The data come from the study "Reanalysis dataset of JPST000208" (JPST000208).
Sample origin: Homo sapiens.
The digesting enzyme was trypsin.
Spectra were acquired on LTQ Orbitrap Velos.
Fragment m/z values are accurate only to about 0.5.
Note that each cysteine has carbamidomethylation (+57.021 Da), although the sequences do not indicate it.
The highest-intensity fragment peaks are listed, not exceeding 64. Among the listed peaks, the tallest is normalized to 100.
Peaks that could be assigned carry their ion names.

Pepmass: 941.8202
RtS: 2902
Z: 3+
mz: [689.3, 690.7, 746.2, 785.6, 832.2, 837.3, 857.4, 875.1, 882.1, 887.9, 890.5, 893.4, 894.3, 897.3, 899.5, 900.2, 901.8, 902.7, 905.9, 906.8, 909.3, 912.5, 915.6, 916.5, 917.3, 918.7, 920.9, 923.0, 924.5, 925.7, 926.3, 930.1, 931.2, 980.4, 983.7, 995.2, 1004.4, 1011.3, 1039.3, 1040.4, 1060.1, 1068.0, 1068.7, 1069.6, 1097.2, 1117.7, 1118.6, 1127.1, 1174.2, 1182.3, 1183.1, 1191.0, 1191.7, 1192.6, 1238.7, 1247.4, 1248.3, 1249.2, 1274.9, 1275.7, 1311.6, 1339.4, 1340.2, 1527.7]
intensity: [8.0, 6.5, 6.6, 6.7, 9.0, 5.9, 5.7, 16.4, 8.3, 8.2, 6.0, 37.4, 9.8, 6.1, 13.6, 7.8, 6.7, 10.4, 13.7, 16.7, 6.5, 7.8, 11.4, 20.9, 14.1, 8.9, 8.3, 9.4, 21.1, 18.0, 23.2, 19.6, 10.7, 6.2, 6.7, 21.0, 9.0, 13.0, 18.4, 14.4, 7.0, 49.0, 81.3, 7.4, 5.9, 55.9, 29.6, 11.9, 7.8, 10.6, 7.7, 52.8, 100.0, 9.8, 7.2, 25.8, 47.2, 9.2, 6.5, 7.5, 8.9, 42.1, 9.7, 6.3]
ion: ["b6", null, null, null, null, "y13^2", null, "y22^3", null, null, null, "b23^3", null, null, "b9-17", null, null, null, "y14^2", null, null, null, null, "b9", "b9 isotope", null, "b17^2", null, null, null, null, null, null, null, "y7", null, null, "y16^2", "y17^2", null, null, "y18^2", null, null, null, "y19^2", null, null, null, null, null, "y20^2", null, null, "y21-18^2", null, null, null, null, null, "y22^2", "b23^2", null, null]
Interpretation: SNKIFVGGIPHNCGETELREYFKK
Certainty: 99%
PTMs: only the fixed ones; Calculated mass: 2822.4174 Da; Precursor error: +7.6 ppm; Intensity explained: 36%; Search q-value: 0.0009; Taxon: Homo sapiens; Measured neutral mass: 2822.439 Da; Stretches of unproven order: S1-N2, K3-I4, N12-E17, L18-K23